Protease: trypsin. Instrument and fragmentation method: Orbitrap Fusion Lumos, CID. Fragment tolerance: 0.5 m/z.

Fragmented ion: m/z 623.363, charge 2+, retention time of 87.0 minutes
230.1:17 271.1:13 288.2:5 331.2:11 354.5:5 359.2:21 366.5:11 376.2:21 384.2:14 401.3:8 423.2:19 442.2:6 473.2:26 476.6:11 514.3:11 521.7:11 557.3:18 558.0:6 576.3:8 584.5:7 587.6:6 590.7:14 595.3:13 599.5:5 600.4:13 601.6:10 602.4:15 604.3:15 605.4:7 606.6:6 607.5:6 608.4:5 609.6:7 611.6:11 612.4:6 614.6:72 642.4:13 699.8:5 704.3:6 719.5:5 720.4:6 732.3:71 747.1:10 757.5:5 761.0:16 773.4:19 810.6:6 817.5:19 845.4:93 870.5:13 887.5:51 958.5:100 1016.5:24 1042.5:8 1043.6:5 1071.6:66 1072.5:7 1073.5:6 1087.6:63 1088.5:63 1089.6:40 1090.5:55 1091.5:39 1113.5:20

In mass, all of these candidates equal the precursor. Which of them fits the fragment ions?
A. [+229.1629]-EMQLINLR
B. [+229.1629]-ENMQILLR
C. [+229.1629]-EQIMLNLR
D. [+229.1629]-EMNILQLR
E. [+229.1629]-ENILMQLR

B, that is, [+229.1629]-ENMQILLR. The number of matched b and y ions is 5 for A, 13 for B, 6 for C, 7 for D and 9 for E.

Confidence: 0.99
Peak labels: y2-NH3 (271.1); y2 (288.2); a1 (331.2); b1 (359.2); y3-NH3 (384.2); y3 (401.3); b2 (473.2); y4 (514.3); a3 (576.3); b3 (604.3); b3 13C (605.4); precursor-H2O²⁺ (614.6); y5 (642.4); a4 (704.3); b4 (732.3); y6 (773.4); a5 (817.5); b5 (845.4); y7-NH3 (870.5); y7 (887.5); b6 (958.5); b7 (1071.6); b7 13C (1072.5)